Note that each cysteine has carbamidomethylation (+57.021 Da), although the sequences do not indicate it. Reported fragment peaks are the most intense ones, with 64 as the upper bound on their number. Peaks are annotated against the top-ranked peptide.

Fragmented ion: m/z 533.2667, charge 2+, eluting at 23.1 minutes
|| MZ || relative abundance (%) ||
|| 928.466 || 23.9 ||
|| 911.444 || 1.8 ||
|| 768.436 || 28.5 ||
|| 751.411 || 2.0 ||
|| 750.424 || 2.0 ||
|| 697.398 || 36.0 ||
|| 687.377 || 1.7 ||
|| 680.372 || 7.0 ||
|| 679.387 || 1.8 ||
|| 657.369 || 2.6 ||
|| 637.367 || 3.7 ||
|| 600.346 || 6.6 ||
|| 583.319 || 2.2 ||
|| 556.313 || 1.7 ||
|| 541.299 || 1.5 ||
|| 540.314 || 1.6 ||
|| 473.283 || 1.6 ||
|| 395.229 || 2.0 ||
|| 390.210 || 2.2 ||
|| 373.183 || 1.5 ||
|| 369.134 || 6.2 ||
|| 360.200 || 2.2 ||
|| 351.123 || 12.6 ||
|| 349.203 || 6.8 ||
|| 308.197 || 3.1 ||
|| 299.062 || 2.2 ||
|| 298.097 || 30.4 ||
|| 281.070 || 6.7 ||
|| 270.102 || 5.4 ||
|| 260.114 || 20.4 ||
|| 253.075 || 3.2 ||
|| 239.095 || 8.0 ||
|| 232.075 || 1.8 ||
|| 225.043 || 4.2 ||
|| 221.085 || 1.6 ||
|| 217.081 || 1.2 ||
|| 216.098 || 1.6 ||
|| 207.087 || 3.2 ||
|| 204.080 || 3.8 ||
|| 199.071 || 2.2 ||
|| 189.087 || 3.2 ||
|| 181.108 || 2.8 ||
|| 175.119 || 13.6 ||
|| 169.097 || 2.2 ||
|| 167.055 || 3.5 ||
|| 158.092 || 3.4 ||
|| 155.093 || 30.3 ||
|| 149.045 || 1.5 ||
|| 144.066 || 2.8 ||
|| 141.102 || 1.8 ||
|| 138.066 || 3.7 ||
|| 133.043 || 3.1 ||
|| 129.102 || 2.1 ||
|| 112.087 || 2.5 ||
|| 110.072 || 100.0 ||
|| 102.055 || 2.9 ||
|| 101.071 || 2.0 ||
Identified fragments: 110.072 imm(H) | 697.398 y6 | 298.097 b2 | 768.436 y7 | 928.466 y8 | 175.119 y1 | 351.123 b3-18 | 680.372 y6-17 | 349.203 y6^2+ | 600.346 y5 | 369.134 b3 | 270.102 a2 | 204.080 int. CA-28 | 158.092 y1-17 | 133.043 imm(C(cam)) | 308.197 int. PPL | 112.087 imm(R-17) | 390.210 y3 | 169.097 int. AP | 583.319 y5-17 | 750.424 y7-18 | 395.229 int. PPLS | 751.411 y7-17 | 101.071 imm(Q) | 679.387 y6-18 | 232.075 int. CA | 141.102 int. AP-28 | 911.444 y8-17 | 216.098 int. SQ | 373.183 y3-17
Candidate: HCAPPLSQR
Posterior probability: 99%
Modifications: only the fixed ones
Calculated mass: 1064.5185 Da
Error: +0.3 ppm
Explained intensity: 72%
Bonds covered: 6 of 8
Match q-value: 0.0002
Observed mass: 1064.519 Da
Order taken from the database: P5-L6, S7-Q8

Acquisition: Material from Synechococcus elongatus PCC 7942 = FACHB-805 was analysed. The sample: strain: PCC 7942; material: isolated thylakoid membranes; genotype: wild type; medium: BG11; treatment: growth light (40 µmol photons m-2 s-1); time: 14 days. For digestion, trypsin was used. These spectra were measured on Q Exactive.